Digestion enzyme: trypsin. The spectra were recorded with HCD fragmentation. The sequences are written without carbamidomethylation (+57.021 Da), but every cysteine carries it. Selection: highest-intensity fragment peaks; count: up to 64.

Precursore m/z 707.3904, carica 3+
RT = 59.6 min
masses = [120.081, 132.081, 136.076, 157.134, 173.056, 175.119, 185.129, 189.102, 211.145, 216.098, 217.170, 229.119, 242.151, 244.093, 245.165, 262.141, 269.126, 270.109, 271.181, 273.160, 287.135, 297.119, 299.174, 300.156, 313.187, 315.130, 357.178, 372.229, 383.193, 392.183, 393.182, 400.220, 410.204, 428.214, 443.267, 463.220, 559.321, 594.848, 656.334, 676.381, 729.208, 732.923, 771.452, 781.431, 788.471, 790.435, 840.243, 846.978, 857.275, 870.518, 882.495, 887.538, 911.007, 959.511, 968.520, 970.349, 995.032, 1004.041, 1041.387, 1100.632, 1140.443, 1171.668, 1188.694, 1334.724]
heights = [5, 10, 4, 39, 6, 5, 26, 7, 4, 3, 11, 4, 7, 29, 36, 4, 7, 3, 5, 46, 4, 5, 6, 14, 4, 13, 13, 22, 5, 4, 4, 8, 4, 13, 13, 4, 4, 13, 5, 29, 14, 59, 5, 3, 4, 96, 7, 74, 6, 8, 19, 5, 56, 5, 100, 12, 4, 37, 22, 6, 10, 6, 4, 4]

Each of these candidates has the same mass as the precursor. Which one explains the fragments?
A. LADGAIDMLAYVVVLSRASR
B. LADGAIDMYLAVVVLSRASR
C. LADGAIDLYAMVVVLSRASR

Best fit: C

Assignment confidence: very high
Peak labels:
  136.076 Y immonium
  157.134 a2
  173.056 DG internal
  175.119 y1
  185.129 b2
  229.119 ID internal
  242.151 GAI internal
  244.093 ADG internal
  300.156 b3
  315.130 ADGA internal
  357.178 b4
  392.183 DLY internal
  400.220 a5
  410.204 b5-18
  428.214 b5
  463.220 DLYA internal
  594.848 y11^2
  676.381 y12^2
  732.923 y13^2
  771.452 y7-17
  781.431 y14-18^2
  788.471 y7
  790.435 y14^2
  846.978 y15^2
  870.518 y8-17
  882.495 y16^2
  887.538 y8
  911.007 y17^2
  959.511 y18-18^2
  968.520 y18^2
  995.032 y19-18^2
  1004.041 y19^2
  1100.632 y10-17
  1171.668 y11-17
  1188.694 y11
  1334.724 y12-17